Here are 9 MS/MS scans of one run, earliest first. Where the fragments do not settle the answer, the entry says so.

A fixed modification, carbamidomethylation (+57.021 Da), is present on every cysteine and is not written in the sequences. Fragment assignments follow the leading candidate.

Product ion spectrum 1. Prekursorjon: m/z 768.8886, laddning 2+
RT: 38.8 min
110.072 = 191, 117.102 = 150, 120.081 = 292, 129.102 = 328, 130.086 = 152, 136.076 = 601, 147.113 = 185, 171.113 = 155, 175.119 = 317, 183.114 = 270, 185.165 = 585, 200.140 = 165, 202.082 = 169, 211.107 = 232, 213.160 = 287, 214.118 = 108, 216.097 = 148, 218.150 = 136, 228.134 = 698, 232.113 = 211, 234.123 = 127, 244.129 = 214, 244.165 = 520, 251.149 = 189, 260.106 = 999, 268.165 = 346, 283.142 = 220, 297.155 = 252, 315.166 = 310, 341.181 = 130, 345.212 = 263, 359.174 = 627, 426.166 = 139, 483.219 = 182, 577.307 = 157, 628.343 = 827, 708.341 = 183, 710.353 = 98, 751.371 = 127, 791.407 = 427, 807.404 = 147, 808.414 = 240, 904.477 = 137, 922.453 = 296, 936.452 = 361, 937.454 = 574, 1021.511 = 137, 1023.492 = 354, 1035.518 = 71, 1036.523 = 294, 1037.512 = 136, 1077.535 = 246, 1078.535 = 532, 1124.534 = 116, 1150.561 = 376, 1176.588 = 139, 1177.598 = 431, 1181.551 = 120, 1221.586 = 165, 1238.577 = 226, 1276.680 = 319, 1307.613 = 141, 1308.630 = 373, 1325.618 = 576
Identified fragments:
y1 147.113
y2 244.165
y3 345.212
y5 577.307
y6 708.341
y7 807.404
y8 936.452
y9 1035.518
b2 228.134
b3 315.166
y1-H2O 129.102
y1-NH3 130.086
b2-NH3 211.107
b3-H2O 297.155
b5-NH3 483.219
b7-H2O 710.353
a2 200.140
y7 13C 808.414
y8 13C 937.454
y9 13C 1036.523
Sequence: LNSANVEVMTMTPK as its M+2 isotope
P(correct): 0.75
Other possibilities: LNSAN(+0.98)VEVMTMTPK as its M+1 isotope (prob. 0.25)
Protein match: Proteasome subunit alpha type (PSYICH_LOCUS7983, A0A9P0G9H0)
Precursor neutral mass: 1535.763 Da (M+2 peak)

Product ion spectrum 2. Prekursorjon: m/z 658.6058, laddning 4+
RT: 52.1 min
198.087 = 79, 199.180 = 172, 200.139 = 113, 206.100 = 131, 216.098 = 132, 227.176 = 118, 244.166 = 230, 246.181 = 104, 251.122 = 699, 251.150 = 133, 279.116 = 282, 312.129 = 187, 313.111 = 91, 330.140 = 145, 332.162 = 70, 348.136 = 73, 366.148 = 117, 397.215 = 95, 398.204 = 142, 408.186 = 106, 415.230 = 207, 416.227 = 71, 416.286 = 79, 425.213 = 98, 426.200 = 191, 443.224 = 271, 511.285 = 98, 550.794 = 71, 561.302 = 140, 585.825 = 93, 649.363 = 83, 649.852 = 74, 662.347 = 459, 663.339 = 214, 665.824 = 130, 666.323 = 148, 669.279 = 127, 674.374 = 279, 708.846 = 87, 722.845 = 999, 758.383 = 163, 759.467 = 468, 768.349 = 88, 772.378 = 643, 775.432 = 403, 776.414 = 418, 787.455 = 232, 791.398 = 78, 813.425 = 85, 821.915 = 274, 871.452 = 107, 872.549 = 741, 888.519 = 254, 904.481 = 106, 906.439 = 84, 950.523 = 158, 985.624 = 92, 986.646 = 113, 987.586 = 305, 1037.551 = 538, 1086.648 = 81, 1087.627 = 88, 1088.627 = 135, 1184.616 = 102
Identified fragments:
y2 246.181
y5 561.302
y6 662.347
y7 775.432
y8 888.519
y9 987.586
y10 1086.648
b2 251.150
b6^2 332.162
b7 776.414
b10^2 550.794
b12^2 665.824
b13^2 722.845
b14^2 772.378
b15^2 821.915
b16^2 871.452
y15-H2O^2 813.425
SSH internal 312.129
SSHI internal 425.213
b12^2 13C 666.323
Sequence: HLTSSHIPLNDDNVVVLITNSNVK as its M+2 isotope
P(correct): 0.99
Mods: none
Monoisotopic mass: 2628.3871 Da
Matched intensity: 40%
Bonds covered: 13 of 23
Protein match: Galactokinase (PSYICH_LOCUS10399, A0A9P0GC15)
Precursor neutral mass: 2630.394 Da (M+2 peak)

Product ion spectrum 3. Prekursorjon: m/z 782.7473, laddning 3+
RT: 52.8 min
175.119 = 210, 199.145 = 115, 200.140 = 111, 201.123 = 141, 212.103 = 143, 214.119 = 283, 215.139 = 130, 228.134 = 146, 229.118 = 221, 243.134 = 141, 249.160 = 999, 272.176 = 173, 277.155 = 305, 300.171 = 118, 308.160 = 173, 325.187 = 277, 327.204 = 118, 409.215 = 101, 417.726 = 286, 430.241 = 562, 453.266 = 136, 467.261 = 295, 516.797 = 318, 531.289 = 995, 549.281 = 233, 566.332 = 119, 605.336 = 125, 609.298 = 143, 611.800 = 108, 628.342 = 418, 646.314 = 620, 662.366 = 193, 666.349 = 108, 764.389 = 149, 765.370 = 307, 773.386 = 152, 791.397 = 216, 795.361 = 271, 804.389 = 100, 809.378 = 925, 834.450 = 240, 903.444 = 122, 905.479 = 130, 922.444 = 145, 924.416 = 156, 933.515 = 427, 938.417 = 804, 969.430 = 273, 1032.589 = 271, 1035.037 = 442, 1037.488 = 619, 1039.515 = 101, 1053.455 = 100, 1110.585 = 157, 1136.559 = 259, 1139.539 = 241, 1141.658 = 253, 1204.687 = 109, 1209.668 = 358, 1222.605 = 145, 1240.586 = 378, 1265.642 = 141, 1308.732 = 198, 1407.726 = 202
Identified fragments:
y1 175.119
y4 430.241
y5 531.289
y6 646.314
y7 809.378
y8 938.417
y9 1037.488
y10 1136.559
y19^2 1035.037
b2 277.155
b10 1110.585
b11 1209.668
b11^2 605.336
b12 1308.732
a2 249.160
VV internal 199.145
TV internal 201.123
PN internal 212.103
IT internal 215.139
VE internal 229.118
PNTVH internal 549.281
PNTVHI internal 662.366
Sequence: LYPNTVHITAVVVEYDTPTGR as its M+1 isotope
P(correct): 0.99
Mods: none
Monoisotopic mass: 2344.2063 Da
Matched intensity: 52%
Bonds covered: 10 of 20
Protein match: NADPH--cytochrome P450 reductase (PSYICH_LOCUS1634, A0A9P0CGC0)
Precursor neutral mass: 2345.220 Da (M+1 peak)

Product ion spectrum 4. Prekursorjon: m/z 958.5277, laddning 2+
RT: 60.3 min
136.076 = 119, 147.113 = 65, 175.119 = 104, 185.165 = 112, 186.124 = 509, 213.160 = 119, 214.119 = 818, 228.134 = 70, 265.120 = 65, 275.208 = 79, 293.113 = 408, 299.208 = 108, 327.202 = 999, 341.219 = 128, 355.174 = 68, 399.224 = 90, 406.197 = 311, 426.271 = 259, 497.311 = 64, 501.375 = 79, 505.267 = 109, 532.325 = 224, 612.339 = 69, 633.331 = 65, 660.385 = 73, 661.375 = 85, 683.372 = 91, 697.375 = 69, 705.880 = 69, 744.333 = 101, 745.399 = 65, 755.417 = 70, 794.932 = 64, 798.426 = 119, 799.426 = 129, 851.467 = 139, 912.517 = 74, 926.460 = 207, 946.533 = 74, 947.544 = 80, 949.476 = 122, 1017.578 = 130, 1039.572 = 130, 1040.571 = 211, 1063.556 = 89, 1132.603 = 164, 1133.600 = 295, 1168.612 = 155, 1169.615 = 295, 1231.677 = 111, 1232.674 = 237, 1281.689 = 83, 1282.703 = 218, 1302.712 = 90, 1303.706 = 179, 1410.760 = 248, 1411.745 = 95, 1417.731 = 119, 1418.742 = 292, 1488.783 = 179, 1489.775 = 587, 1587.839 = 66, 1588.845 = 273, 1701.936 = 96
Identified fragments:
y1 147.113
y2 275.208
y4 501.375
y8 946.533
y9 1017.578
y10 1132.603
y11 1231.677
y12 1302.712
y13 1417.731
y14 1488.783
y15 1587.839
b2 214.119
b3 327.202
b4 426.271
b5 497.311
b6 612.339
b7 683.372
a2 186.124
a3 299.208
LVAD internal 399.224
y8 13C 947.544
y10 13C 1133.600
y11 13C 1232.674
y12 13C 1303.706
y13 13C 1418.742
y14 13C 1489.775
y15 13C 1588.845
Sequence: NVLVADAVDAACVDLLKK as its M+2 isotope
P(correct): 0.99
Mods: only the fixed ones
Monoisotopic mass: 1913.0292 Da
Matched intensity: 55%
Bonds covered: 12 of 17
Protein match: D-3-phosphoglycerate dehydrogenase (PSYICH_LOCUS5887, A0A9P0CTQ6)
Precursor neutral mass: 1915.041 Da (M+2 peak)

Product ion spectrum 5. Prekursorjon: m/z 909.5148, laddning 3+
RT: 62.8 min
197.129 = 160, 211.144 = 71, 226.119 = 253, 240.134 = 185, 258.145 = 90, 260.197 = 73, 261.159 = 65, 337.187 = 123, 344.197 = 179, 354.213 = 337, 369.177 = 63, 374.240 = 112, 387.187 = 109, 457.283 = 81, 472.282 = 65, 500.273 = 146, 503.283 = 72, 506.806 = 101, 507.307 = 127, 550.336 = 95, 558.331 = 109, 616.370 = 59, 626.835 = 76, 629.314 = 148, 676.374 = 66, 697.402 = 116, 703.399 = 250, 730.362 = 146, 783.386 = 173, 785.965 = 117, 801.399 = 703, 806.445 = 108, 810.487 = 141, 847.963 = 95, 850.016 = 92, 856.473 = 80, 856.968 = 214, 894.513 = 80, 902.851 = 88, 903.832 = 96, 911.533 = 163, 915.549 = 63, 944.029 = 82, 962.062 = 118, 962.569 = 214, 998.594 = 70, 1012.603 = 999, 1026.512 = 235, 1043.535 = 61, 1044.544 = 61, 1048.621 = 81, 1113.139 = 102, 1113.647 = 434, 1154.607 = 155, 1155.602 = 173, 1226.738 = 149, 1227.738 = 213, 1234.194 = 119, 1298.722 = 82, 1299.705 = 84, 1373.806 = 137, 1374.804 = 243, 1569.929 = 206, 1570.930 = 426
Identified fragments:
y2 260.197
y3 374.240
y4 503.283
y5 616.370
y6 703.399
y8 915.549
y9 1012.603
y9^2 506.806
y10 1113.647
y11 1226.738
y12 1373.806
y14 1569.929
y17^2 962.062
b2 258.145
b3 387.187
b4 500.273
b5 629.314
b6 730.362
b7 801.399
b9 1026.512
b10 1154.607
b15^2 856.473
b2-H2O 240.134
b3-H2O 369.177
b7-H2O 783.386
b15-NH3^2 847.963
PV internal 197.129
PL internal 211.144
PQ internal 226.119
FL internal 261.159
PVF internal 344.197
PQK internal 354.213
PVFL internal 457.283
PQKPV internal 550.336
PVFLT internal 558.331
PQKPVF internal 697.402
y9^2 13C 507.307
b15^2 13C 856.968
y17^2 13C 962.569
b10 13C 1155.602
y11 13C 1227.738
y12 13C 1374.804
y14 13C 1570.930
Sequence: KEEIETAPQKPVFLTPLVSLENLK as its M+3 isotope
P(correct): 0.90
Other possibilities: KEEIETAPQ(+0.98)KPVFLTPLVSLENLK as its M+2 isotope (prob. 0.10)
Mods: none
Monoisotopic mass: 2722.5157 Da
Matched intensity: 81%
Bonds covered: 18 of 23
Protein match: Titin (PSYICH_LOCUS13344, A0A9P0D1M7)
Precursor neutral mass: 2725.523 Da (M+3 peak)

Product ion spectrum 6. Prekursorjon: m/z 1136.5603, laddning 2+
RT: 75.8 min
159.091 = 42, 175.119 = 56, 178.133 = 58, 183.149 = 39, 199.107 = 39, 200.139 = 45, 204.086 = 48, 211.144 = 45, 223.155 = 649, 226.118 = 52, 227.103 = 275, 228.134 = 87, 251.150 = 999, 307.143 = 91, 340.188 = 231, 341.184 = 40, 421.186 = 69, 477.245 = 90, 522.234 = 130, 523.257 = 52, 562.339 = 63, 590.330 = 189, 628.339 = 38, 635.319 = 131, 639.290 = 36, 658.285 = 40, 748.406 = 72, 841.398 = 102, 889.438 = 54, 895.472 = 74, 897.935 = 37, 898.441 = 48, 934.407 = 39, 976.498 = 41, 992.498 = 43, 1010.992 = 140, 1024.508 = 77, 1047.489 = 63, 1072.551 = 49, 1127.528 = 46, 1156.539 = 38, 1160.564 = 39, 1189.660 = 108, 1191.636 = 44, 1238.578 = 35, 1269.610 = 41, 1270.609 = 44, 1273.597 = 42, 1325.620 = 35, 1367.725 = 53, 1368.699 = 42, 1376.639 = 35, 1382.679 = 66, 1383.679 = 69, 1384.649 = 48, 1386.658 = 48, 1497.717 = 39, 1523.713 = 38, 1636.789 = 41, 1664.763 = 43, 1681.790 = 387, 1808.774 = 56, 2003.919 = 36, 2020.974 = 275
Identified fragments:
y2 307.143
y3 421.186
y4 522.234
y5 635.319
y6 748.406
y7 895.472
y8 1024.508
y11 1382.679
y12 1497.717
y14 1681.790
y14^2 841.398
y15^2 897.935
y17 2020.974
y17^2 1010.992
b2 251.150
b4 477.245
b5 590.330
b8 889.438
b12 1376.639
b13 1523.713
b14 1636.789
y14-NH3 1664.763
y17-NH3 2003.919
a2 223.155
LP-CO internal 183.149
PE-CO internal 199.107
LP internal 211.144
PE internal 227.103
LPE internal 340.188
PSDNMI internal 658.285
y15^2 13C 898.441
y11 13C 1383.679
Sequence: HLPEIPSDNMIEFILTNCK as its M+1 isotope
P(correct): 0.99
Mods: only the fixed ones
Monoisotopic mass: 2270.1075 Da
Matched intensity: 75%
Bonds covered: 12 of 18
Protein match: CRAL-TRIO domain-containing protein (PSYICH_LOCUS8586, A0A9P0D0X1)
Precursor neutral mass: 2271.106 Da (M+1 peak)

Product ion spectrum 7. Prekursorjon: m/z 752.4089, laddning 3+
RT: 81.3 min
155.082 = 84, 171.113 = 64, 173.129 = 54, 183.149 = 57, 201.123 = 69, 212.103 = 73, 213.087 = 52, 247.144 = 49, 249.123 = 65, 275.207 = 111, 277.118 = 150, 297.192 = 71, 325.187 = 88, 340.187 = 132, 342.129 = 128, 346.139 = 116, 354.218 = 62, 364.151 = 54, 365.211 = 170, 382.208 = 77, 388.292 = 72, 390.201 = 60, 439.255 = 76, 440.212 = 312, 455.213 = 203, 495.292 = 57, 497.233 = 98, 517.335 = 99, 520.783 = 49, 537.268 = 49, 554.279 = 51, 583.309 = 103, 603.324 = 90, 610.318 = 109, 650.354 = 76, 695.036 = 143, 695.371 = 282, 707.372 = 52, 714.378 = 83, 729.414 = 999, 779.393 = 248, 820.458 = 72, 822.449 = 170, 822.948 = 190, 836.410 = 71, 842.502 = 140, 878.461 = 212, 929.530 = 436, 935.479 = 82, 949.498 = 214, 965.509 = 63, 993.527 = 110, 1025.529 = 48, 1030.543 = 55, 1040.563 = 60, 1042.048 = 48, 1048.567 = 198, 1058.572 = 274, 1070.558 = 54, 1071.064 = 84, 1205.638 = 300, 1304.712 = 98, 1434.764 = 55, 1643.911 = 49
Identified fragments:
y8 929.530
b11 1058.572
y6-NH3 714.378
b11-H2O 1040.563
b11-H2O^2 520.783
Sequence: KDSGAATGRTLHEVVLNESIR as its M+2 isotope
P(correct): 0.60
Other possibilities: LGGELWHFGDLVTRQNRVR as its M+2 isotope (prob. 0.05)
Precursor neutral mass: 2254.205 Da (M+2 peak)

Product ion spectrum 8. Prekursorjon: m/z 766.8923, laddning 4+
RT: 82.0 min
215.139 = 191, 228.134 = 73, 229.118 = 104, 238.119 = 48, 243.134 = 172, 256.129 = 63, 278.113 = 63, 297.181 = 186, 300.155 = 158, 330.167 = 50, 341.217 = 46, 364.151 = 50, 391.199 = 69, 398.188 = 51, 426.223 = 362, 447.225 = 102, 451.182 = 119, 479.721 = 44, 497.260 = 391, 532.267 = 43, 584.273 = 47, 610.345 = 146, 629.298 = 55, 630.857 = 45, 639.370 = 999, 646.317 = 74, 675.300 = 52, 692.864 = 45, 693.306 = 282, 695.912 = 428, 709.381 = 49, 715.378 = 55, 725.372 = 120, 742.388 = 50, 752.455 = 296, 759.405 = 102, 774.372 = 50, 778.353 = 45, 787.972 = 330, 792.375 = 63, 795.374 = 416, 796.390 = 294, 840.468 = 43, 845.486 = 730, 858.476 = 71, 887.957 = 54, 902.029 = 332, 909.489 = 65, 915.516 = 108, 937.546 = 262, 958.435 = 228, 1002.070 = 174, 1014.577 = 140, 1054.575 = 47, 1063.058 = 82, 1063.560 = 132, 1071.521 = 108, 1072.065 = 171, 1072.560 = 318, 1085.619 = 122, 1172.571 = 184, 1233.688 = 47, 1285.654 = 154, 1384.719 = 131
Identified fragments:
y5 584.273
y7 795.374
y7^2 398.188
y8 958.435
y8^2 479.721
y9 1071.521
y10 1172.571
y11 1285.654
y12 1384.719
y12^2 692.864
y15^2 887.957
y19^2 1072.065
b2 243.134
b3 330.167
b6 693.306
b7 792.375
y7-NH3 778.353
y19-H2O^2 1063.058
b6-H2O 675.300
b7-H2O 774.372
a2 215.139
PGT-H2O internal 238.119
PGT internal 256.129
TFD internal 364.151
IYN internal 391.199
STFD internal 451.182
PGTIYN internal 646.317
y19-H2O^2 13C 1063.560
y19^2 13C 1072.560
Sequence: LESTFDVQPGTIYNIVLTLYPNHGQDK as its M+2 isotope
P(correct): 0.95
Mods: none
Monoisotopic mass: 3061.5397 Da
Matched intensity: 34%
Bonds covered: 13 of 26
Protein match: Apolipophorin (PSYICH_LOCUS3168, A0A9P0CET2)
Precursor neutral mass: 3063.540 Da (M+2 peak)

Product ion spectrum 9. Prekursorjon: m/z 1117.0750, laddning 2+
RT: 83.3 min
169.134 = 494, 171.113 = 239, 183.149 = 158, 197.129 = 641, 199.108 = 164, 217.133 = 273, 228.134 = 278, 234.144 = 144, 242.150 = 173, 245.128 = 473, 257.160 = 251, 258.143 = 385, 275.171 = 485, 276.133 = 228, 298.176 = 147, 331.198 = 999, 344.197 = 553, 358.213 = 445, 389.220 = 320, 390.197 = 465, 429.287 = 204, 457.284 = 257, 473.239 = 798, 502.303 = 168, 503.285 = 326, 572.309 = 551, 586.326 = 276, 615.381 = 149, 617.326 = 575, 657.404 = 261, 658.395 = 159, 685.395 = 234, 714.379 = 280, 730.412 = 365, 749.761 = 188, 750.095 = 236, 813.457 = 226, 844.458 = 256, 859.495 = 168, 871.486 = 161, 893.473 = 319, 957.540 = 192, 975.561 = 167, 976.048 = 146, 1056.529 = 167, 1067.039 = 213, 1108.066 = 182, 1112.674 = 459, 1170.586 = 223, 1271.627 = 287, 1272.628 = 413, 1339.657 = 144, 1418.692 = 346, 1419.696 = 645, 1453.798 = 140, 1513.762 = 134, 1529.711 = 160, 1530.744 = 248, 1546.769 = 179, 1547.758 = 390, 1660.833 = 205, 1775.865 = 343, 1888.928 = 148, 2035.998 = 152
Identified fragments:
y2 275.171
y3 390.197
y4 503.285
y5 617.326
y6 730.412
y7 893.473
y8 1056.529
y9 1170.586
y10 1271.627
y11 1418.692
y12 1547.758
y13 1660.833
y14 1775.865
y15 1888.928
y16 2035.998
y17^2 1067.039
b2 197.129
b3 344.197
b4 457.284
b5 572.309
b6 685.395
b11 1339.657
y2-H2O 257.160
y2-NH3 258.143
y12-H2O 1529.711
a2 169.134
a4 429.287
precursor-NH3^2 1108.066
PF-CO internal 217.133
LN internal 228.134
PF internal 245.128
PFL internal 358.213
PFLD internal 473.239
PFLDL internal 586.326
y10 13C 1272.628
y11 13C 1419.696
Sequence: VPFLDLQ(+0.98)FTNYYLNLDQK as its M+1 isotope
P(correct): 0.50
Other possibilities: VPFLDLQFTN(+0.98)YYLNLDQK as its M+1 isotope (prob. 0.30); VPFLDLQFTNYYLNLDQK as its M+2 isotope (prob. 0.10)
Protein match: Asparagine synthetase [glutamine-hydrolyzing] (PSYICH_LOCUS772, A0A9P0CJG6)
Precursor neutral mass: 2232.135 Da (M+1 peak)

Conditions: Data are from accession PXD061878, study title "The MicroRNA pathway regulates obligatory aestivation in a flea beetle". The sample under study is from Psylliodes chrysocephalus. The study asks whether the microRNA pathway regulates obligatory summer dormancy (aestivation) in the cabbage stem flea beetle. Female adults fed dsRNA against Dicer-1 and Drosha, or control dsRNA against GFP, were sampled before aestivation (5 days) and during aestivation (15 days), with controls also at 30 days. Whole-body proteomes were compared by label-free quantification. Sample details: material: whole body, adult females (pool of 4). The protease here was trypsin. For these measurements the instrument was Q Exactive and fragmentation was done by HCD.